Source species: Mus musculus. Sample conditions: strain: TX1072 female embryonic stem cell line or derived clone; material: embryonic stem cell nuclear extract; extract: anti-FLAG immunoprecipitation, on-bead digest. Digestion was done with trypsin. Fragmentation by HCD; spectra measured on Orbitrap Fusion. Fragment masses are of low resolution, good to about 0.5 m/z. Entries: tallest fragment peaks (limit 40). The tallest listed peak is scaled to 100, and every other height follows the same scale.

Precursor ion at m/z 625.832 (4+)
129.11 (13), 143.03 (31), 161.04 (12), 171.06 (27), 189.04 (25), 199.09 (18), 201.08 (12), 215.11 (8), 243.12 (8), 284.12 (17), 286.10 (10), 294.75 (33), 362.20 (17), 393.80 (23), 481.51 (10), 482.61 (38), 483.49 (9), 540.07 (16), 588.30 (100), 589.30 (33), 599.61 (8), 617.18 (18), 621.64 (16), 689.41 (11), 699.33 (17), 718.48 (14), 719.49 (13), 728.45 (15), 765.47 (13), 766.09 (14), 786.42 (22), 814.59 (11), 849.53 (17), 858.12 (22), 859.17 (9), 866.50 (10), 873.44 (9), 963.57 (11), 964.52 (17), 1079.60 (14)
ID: STIEEDLKKLIDLESPTPESQK - 90%
Protein match: Signal-induced proliferation-associated 1-like protein 1 (Sipa1l1, Q8C0T5); Residues: 1514-1535; Protein's organism: Mus musculus; Measured neutral mass: 2499.299 Da
Ion assignments:
588.30 y5
294.75 y5++
589.30 y5 iso1
171.06 b2-H2O
189.04 b2
393.80 y7++
858.12 b15++
786.42 y7
362.20 y3
284.12 b3-H2O
621.64 parent-H2O++++
129.11 y1-H2O
161.04 a2
814.59 b14++
689.41 y6
873.44 y8